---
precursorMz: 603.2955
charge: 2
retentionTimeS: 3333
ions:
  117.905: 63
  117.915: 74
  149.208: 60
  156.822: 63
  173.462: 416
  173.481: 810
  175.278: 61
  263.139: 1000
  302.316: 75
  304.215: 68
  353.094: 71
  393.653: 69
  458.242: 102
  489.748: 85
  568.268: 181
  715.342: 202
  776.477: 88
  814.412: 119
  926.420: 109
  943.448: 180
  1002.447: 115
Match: FPNVAADVEPF
Confidence: 90%
Modifications: none; Formula: C57H80N12O17; Precursor error: +0.0 ppm; Share of listed intensity explained: 43%; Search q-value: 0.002; Species: Schizosaccharomyces japonicus; Neutral mass: 1204.576 Da; Termini: one end was not made by the enzyme
Fragment ions:
263.14	y2
458.24	b4
715.34	b7
814.41	b8
926.42	b9-NH3
943.45	b9

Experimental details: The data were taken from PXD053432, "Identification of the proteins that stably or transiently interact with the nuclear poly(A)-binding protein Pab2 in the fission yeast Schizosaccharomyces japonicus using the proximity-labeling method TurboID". In terms of species, the sample is from Schizosaccharomyces japonicus. Sample conditions: material: vegetative cells; genotype: parental strain (untagged); treatment: no bait (parental control); extract: streptavidin enrichment of biotinylated proteins. Protease for the digest: trypsin. Note that the data were acquired on Orbitrap Fusion with HCD fragmentation.